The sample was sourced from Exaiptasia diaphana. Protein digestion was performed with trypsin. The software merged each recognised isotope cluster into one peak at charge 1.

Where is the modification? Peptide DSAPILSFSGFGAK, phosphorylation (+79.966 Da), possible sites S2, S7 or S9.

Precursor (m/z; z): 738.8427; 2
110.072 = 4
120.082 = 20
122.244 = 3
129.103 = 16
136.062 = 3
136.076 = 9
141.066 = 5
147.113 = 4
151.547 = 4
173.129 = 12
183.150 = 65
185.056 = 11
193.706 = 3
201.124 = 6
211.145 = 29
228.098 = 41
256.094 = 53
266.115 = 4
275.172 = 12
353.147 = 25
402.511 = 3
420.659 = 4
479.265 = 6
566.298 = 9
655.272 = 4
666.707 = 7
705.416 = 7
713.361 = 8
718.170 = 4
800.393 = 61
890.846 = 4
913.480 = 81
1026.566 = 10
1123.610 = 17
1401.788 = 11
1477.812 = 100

Ion evidence (y8+ at 800.393, y9+ at 913.480 and y11+ at 1123.610) fits S2, not S7. Placement on S2 fits y8+ at 800.393, y9+ at 913.480 and y11+ at 1123.610; placement on S9 does not. With the modification at S2, the peptide reads DS[Phospho]APILSFSGFGAK.

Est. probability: 99%
Annotation: 147.113 [y1+], 275.172 [y3+], 479.265 [y5+], 566.298 [y6+], 713.361 [y7+], 800.393 [y8+], 913.480 [y9+], 1026.566 [y10+], 1123.610 [y11+], 129.103 [y1-H2O+], 201.124 [y2-NH3+], 185.056 [b2-H3PO4+], 256.094 [b3-H3PO4+], 353.147 [b4-H3PO4+], 183.150 [int PI-CO], 211.145 [int PI], 120.082 [imm(F)]